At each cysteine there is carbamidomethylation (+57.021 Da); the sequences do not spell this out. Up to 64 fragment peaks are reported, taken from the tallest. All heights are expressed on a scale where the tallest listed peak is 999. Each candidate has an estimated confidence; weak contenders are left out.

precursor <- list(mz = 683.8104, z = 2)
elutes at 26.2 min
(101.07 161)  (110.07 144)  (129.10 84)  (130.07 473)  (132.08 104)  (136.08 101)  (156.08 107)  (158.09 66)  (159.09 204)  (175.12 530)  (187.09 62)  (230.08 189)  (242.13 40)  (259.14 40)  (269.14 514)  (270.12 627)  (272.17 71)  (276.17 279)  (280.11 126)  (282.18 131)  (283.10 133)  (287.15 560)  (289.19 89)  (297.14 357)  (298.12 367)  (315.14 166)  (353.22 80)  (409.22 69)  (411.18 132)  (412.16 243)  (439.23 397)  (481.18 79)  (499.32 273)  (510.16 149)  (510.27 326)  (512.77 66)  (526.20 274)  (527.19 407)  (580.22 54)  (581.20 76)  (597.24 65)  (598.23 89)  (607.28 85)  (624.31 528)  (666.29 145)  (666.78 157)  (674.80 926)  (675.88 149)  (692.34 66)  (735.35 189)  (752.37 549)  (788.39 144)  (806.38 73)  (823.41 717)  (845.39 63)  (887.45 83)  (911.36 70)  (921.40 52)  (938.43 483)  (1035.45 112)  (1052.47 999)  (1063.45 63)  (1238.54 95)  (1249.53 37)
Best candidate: QWNDAQNAYTR
Estimated probability: 0.99
Precursor mass error: +0.1 ppm; Share of listed intensity explained: 68%; Bonds covered: 9 of 10; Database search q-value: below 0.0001; Protein match: prolyl oligopeptidase (MXAN_3129, Q1D7P1); Location: 72-82; Organism: Myxococcus xanthus; Neutral mass: 1365.606 Da
Matched peaks:
m/z 101.07: a1
m/z 136.08: imm. Y
m/z 158.09: y1-NH3
m/z 159.09: imm. W
m/z 175.12: y1
m/z 230.08: internal ND
m/z 259.14: y2-NH3
m/z 276.17: y2
m/z 287.15: a2
m/z 297.14: b2-H2O
m/z 298.12: b2-NH3
m/z 315.14: b2
m/z 411.18: b3-H2O
m/z 412.16: b3-NH3
m/z 439.23: y3
m/z 510.27: y4
m/z 526.20: b4-H2O
m/z 527.19: b4-NH3
m/z 597.24: b5-H2O
m/z 598.23: b5-NH3
m/z 607.28: y5-NH3
m/z 624.31: y5
m/z 674.80: parent-H2O(2+)
m/z 735.35: y6-NH3
m/z 752.37: y6
m/z 806.38: y7-NH3
m/z 823.41: y7
m/z 911.36: b8-NH3
m/z 938.43: y8
m/z 1035.45: y9-NH3
m/z 1052.47: y9

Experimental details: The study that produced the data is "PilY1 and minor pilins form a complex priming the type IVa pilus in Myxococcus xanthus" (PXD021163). Source organism: Myxococcus xanthus DK 1622. Sample conditions: strain: DK1622 derivative. Digested with trypsin. Mass spectrometer used: Q Exactive.